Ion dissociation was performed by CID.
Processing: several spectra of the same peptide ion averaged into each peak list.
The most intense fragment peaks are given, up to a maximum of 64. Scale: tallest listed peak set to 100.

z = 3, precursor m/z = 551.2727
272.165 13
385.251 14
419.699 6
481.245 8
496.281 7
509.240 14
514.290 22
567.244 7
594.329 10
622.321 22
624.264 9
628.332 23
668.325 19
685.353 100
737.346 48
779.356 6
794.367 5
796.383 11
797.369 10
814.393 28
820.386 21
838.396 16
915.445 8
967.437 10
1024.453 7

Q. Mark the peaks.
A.
272.165 y2
385.251 y3
514.290 y4
628.332 y5
685.353 y6
814.393 y7
915.445 y8
509.240 b6
622.321 b7
737.346 b8
838.396 b9
419.699 b9²⁺
967.437 b10
1024.453 b11
496.281 y4-H2O
668.325 y6-NH3
796.383 y7-H2O
797.369 y7-NH3
820.386 b9-H2O
481.245 a6
594.329 a7

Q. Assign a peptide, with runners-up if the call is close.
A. LGHSGGLDTEGNELPR
Match confidence: 99%

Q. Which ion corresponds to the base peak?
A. At m/z 685.353: y6, corresponding to the last 6 residues (GNELPR), charge 1+.

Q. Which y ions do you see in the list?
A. y2, y3, y4, y5, y6, y7 and y8.

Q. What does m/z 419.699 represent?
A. The signal at m/z 419.699 is annotated b9²⁺: the first 9 residues (LGHSGGLDT), charge 2+.

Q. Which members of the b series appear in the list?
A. b6, b7, b8, b9, b10 and b11.